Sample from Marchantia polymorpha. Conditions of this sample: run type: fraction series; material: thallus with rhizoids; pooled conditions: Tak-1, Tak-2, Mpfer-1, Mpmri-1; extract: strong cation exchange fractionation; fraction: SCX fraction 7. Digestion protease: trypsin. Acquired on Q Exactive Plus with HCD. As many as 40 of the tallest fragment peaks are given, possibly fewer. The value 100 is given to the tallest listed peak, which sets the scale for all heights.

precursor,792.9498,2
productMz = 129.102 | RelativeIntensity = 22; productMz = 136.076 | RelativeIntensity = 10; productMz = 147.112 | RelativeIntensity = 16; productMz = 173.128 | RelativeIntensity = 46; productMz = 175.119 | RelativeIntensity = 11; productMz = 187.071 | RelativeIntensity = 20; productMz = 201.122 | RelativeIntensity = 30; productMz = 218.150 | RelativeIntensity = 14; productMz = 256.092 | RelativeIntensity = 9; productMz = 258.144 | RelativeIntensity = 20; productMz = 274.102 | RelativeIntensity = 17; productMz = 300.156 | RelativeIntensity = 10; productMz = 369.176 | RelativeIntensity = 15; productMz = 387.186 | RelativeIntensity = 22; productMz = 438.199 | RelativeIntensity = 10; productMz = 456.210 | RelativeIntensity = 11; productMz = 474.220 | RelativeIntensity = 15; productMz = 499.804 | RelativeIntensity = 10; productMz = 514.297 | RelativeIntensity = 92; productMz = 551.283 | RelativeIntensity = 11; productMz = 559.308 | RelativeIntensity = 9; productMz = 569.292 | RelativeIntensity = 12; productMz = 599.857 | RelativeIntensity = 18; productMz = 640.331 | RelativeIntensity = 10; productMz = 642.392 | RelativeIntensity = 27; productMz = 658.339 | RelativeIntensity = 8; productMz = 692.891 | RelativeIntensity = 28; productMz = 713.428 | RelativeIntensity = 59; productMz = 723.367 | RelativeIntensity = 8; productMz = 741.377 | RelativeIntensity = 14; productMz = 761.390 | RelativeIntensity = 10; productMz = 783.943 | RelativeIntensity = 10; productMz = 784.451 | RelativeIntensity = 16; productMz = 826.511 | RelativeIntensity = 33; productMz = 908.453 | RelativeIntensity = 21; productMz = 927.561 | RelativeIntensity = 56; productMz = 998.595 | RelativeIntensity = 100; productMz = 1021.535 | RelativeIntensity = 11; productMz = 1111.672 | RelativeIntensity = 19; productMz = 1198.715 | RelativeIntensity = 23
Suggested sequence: SLGESIATIAKPAQAK (99%)
Formula: C69H121N19O23
Backbone bonds with an ion: 12 of 15
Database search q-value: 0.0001
Order not fixed by the main ion series: S1-L2, P12-Q14
Annotated peaks:
| m/z | ion |
|---|---|
| 998.595 | y10 |
| 514.297 | y5 |
| 713.428 | y7 |
| 927.561 | y9 |
| 173.128 | a2 |
| 826.511 | y8 |
| 201.122 | b2 |
| 692.891 | y14^2 |
| 642.392 | y6 |
| 1198.715 | y12 |
| 387.186 | b4 |
| 129.102 | y1-H2O |
| 258.144 | b3 |
| 187.071 | GE internal |
| 1111.672 | y11 |
| 599.857 | y12^2 |
| 274.102 | GES internal |
| 784.451 | p-H2O^2 iso1 |
| 147.112 | y1 |
| 369.176 | b4-H2O |
| 474.220 | b5 |
| 218.150 | y2 |
| 741.377 | b8-H2O |
| 569.292 | b6-H2O |
| 456.210 | b5-H2O |
| 783.943 | p-H2O^2 |
| 300.156 | LGE internal |
| 499.804 | y10^2 |
| 640.331 | b7-H2O |
| 256.092 | GES-H2O internal |
| 658.339 | b7 |